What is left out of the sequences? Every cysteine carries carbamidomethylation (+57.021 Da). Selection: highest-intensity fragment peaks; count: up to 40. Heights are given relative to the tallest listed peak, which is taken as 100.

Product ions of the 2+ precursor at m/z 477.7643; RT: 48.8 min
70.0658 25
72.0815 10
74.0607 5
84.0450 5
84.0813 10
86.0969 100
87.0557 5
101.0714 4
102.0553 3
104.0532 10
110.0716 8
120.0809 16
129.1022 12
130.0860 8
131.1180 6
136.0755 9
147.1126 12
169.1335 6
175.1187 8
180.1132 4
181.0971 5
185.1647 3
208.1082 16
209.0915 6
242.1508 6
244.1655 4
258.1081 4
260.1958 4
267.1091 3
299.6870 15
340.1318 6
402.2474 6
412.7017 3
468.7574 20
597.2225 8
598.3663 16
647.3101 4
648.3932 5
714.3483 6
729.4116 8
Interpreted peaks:
* 175.1187 = y(1)
* 402.2474 = y(3)
* 598.3663 = y(5)
* 299.6870 = y(5)^2+
* 729.4116 = y(6)
* 208.1082 = b(2)-H2O
* 209.0915 = b(2)-NH3
* 340.1318 = b(3)-NH3
* 101.0714 = a(1)
* 468.7574 = p-H2O^2+
* 70.0658 = P immonium
* 72.0815 = V immonium
* 84.0450 = Q-NH3 immonium
* 86.0969 = L/I immonium
* 87.0557 = N immonium
* 104.0532 = M immonium
Rank 1: QPMPVNIR
ID confidence: confident
Alternative assignments: none
PTMs: none | Precursor mass error: +2.5 ppm | Cleavages seen: 4 of 7 | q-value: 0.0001 | Protein's organism: Mus musculus | Order taken from the database: Q1-P2, P4-V5, N6-I7

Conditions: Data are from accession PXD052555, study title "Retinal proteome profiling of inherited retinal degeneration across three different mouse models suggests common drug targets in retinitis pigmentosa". The specimen is from Mus musculus. The sample: material: retina; genotype: wild type; health: healthy; time: postnatal day 38; setting: dark rearing to postnatal day 28, then cyclic light rearing for 9 days; sex: female. The digestion used trypsin. Setup: Q Exactive, HCD.